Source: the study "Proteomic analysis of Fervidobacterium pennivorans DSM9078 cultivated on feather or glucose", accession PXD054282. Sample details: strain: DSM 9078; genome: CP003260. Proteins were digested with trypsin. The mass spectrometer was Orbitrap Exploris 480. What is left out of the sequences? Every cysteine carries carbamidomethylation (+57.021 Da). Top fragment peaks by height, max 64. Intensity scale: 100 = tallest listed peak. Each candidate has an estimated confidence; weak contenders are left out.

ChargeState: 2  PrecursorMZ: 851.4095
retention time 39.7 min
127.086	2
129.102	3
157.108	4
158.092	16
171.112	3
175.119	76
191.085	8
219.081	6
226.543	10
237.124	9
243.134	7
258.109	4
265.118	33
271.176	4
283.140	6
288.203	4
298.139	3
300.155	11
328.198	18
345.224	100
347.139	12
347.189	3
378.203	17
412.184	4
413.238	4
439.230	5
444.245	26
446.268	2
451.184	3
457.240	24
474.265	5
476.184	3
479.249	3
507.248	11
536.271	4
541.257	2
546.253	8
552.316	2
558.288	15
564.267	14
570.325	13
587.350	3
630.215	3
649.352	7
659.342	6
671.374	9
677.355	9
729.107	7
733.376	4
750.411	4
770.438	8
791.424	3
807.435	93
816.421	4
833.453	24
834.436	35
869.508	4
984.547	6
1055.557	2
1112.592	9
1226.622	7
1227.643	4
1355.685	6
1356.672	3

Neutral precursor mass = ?
(m/z − 1.00728) × 2 = 1700.804 Da.

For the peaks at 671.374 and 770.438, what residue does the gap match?
A residue mass of 99.068, that of valine (V), matches the observed gap of 99.064.

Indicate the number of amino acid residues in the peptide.
It has 16 residues.

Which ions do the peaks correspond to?
| m/z | ion |
|---|---|
| 347.189 | y3+ +AEK |
| 444.245 | y4+ +P |
| 558.288 | y5+ +N |
| 671.374 | y6+ +I |
| 770.438 | y7+ +V |
| 869.508 | y8+ +V |
| 984.547 | y9+ +D |
| 1055.557 | y10+ +A |
| 1112.592 | y11+ +G |
| 1226.622 | y12+ +N |
| 1355.685 | y13+ +E |
| 219.081 | b2+ +M[+15.9949]A |
| 347.139 | b3+ +Q |
| 476.184 | b4+ +E |
| 129.102 | y1-H2O+ |
| 541.257 | y5-NH3+ |
| 733.376 | y14-H2O++ |
| 283.140 | b3-CH4SO+ |
| 412.184 | b4-CH4SO+ |
| 630.215 | b6-NH3+ |
| 191.085 | a2+ |

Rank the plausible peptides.
M[+15.9949]AQENGADVVINPAEK
P(correct): 99%

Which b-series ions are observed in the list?
b2, b3 and b4.